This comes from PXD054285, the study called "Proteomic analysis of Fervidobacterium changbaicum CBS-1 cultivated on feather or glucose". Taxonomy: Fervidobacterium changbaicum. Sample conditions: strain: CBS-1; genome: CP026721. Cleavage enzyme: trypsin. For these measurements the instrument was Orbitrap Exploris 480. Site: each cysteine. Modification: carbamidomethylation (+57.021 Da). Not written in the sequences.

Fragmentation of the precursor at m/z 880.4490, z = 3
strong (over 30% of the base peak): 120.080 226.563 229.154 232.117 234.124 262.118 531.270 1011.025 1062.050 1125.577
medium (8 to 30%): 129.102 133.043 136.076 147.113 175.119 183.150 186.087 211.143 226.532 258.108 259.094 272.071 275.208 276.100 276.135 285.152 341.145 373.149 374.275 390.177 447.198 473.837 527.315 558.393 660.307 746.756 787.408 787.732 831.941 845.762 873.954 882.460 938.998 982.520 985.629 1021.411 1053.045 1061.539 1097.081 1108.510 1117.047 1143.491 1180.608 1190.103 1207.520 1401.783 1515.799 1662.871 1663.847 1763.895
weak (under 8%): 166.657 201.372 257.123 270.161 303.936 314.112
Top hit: NFQGATGSITFDENGDAIKDAIVKK
P(correct): 99%
Molecular formula: C115H183N31O40
Monoisotopic mass: 2638.3239 Da
Matched intensity: 49%
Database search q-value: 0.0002
From protein: Branched-chain amino acid ABC transporter substrate-binding protein (CBS1_07665, A0ABX5QSY0)
Residues: 333-357
Species: Fervidobacterium changbaicum
Measured neutral mass: 2638.325 Da
Fragment assignments: a2+ at 234.124 | Imm-F at 120.080 | y19++ at 1011.025 | y22++ at 1125.577 | b2+ at 262.118 | y1-H2O+ at 129.102 | y16++ at 882.460 | b3+ at 390.177 | y2+ at 275.208 | y20++ at 1061.539 | int(QG) at 186.087 | y18++ at 982.520 | y21++ at 1097.081 | int(FQ) at 276.135 | y3+ at 374.275 | y14+ at 1515.799 | y16+ at 1763.895 | y15+ at 1662.871 | y16-NH3++ at 873.954 | y15++ at 831.941 | y23-H2O++ at 1180.608 | y17++ at 938.998 | b3-NH3+ at 373.149 | y5+ at 558.393 | y9+ at 985.629 | b4+ at 447.198 | y20-NH3++ at 1053.045 | y1+ at 147.113 | int(QGA) at 257.123